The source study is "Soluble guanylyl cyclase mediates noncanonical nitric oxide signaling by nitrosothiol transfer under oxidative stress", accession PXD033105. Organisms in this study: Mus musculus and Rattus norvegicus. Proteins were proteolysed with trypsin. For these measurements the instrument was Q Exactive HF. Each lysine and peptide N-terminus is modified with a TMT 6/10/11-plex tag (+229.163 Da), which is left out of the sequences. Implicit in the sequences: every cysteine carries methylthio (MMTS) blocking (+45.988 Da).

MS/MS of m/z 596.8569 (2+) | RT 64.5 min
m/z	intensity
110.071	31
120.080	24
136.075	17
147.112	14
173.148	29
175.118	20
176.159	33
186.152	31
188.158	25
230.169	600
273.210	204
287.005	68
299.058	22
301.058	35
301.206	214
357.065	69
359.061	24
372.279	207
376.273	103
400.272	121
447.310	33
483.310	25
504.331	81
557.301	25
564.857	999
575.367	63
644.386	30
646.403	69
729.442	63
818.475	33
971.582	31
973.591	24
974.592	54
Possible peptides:
  AVM[Oxidation]AAGAK: firm, 99%
Elemental formula: C46[13C]8H95N11[15N]2O14S
Mass error: -4.9 ppm
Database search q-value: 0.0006
Neutral mass: 1191.699 Da
Residues the ladder does not order: none
Annotated peaks:
230.169: cleaved tag
273.210: a1+
301.206: b1+
372.279: a2+
376.273: y1+
400.272: b2+
447.310: y2+
483.310: b3-CH4SO+
504.331: y3+
564.857: precursor-CH4SO++
575.367: y4+
646.403: y5+
729.442: y6-CH4SO+